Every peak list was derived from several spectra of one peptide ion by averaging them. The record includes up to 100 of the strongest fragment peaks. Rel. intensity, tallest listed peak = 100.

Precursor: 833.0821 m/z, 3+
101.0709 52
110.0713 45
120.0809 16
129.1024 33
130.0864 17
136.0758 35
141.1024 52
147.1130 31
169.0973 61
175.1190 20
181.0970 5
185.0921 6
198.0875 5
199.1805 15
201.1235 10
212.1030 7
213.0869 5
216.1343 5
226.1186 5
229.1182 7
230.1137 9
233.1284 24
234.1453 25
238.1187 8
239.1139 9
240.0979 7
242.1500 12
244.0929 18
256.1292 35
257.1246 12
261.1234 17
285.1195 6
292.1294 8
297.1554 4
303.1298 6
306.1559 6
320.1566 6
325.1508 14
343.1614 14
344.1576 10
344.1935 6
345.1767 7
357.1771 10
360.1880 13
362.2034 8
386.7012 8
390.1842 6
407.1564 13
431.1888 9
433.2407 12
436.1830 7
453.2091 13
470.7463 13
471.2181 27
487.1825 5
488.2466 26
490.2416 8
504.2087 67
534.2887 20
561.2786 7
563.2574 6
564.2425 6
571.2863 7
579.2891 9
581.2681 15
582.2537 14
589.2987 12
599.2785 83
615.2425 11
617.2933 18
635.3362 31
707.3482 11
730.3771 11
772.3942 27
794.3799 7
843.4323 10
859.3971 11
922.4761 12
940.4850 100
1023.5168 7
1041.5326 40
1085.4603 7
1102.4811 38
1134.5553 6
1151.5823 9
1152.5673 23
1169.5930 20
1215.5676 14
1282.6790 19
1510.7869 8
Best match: PASSQQPYQDLLQTPAHTTAQSK, probability 0.99
Mods: none | Elemental formula: C107H169N31O38 | Theoretical neutral mass: 2496.2245 Da | Intensity explained: 86% | Cleavages seen: 20 of 22 | Protein match: Cell division protein FtsN (ftsN, P29131) | Protein positions: 200-222 | Residues the ladder does not order: P1-A2, P7-Y8
Fragment assignments:
- 940.4850: y9
- 599.2785: b6
- 504.2087: int PYQD
- 169.0973: b2
- 141.1024: a2
- 101.0709: imm(Q)
- 110.0713: imm(H)
- 1041.5326: y10
- 1102.4811: b10
- 136.0758: imm(Y)
- 256.1292: b3
- 129.1024: y1-H2O
- 147.1130: y1
- 635.3362: y6
- 772.3942: y7
- 471.2181: b5
- 234.1453: y2
- 233.1284: int PY-CO
- 1152.5673: y11-NH3
- 1169.5930: y11
- 534.2887: y5
- 1282.6790: y12
- 617.2933: int PYQDL
- 244.0929: int QD
- 130.0864: y1-NH3
- 261.1234: int PY
- 581.2681: b6-H2O
- 325.1508: b4-H2O
- 1215.5676: b11
- 343.1614: b4
- 582.2537: b6-NH3
- 470.7463: y9²⁺
- 453.2091: b5-H2O
- 407.1564: int YQD
- 242.1500: int LQ
- 257.1246: int QQ
- 433.2407: y4
- 922.4761: y9-H2O
- 730.3771: int PYQDLL
- 859.3971: b8
- 843.4323: y8
- 357.1771: int QDL
- 344.1576: int SQQ
- 201.1235: int DL-CO
- 230.1137: int QT
- 1151.5823: y11-H2O
- 239.1139: int HT
- 431.1888: int SSQQ
- 579.2891: int PAHTTA
- 362.2034: y3
- 1510.7869: y14
- 386.7012: y7²⁺
- 238.1187: b3-H2O
- 292.1294: int YQ
- 1085.4603: b10-NH3
- 212.1030: int QT-H2O
- 1023.5168: y10-H2O
- 229.1182: int DL
- 345.1767: y3-NH3
- 571.2863: a6
- 303.1298: int SSQ
- 285.1195: int SSQ-H2O
- 306.1559: int PAH
- 344.1935: y3-H2O
- 226.1186: int QP
- 216.1343: y2-H2O

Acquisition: Species sampled: Escherichia coli. For these spectra the fragmentation method was HCD.